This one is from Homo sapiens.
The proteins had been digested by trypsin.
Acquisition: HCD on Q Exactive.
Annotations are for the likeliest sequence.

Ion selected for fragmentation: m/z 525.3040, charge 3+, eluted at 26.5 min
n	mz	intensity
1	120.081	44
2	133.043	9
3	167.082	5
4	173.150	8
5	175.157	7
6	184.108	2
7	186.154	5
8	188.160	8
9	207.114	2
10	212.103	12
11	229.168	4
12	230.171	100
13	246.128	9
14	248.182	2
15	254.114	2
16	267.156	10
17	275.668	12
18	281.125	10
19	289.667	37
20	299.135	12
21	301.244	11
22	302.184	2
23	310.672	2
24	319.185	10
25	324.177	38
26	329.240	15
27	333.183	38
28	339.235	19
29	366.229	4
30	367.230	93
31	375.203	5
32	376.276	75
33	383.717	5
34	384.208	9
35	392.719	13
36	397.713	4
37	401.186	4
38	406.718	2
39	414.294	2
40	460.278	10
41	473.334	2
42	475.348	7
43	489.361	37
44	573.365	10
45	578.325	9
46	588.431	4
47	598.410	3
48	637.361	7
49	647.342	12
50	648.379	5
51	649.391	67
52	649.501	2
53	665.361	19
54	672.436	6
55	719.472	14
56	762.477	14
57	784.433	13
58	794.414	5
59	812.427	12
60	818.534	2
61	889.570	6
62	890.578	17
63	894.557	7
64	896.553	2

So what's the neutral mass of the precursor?
1572.890 Da, where the mass equals 3 times (m/z − 1.00728).

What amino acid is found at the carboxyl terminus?
Lysine (K).

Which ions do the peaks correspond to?
376.276 -> y1, 489.361 -> y2, 649.391 -> y3, 762.477 -> y4, 367.230 -> b1, 578.325 -> b3, 289.667 -> b3++, 665.361 -> b4, 333.183 -> b4++, 812.427 -> b5, 406.718 -> b5++, 647.342 -> b4-H2O, 324.177 -> b4-H2O++, 794.414 -> b5-H2O, 397.713 -> b5-H2O++, 339.235 -> a1, 637.361 -> a4, 784.433 -> a5, 184.108 -> PN-CO internal, 212.103 -> PN internal, 281.125 -> PNS-H2O internal, 299.135 -> PNS internal, 120.081 -> imm. F, 133.043 -> imm. C(cam), 230.171 -> intact tag

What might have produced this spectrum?
[+229.1629]-HPNSFIC[+57.0215]LK[+229.1629], 99%

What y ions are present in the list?
y1, y2, y3 and y4.

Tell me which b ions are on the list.
b1, b3, b4 and b5.

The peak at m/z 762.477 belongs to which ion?
m/z 762.477 is labelled y4, which refers to the last 4 residues (ICLK), charge 1+.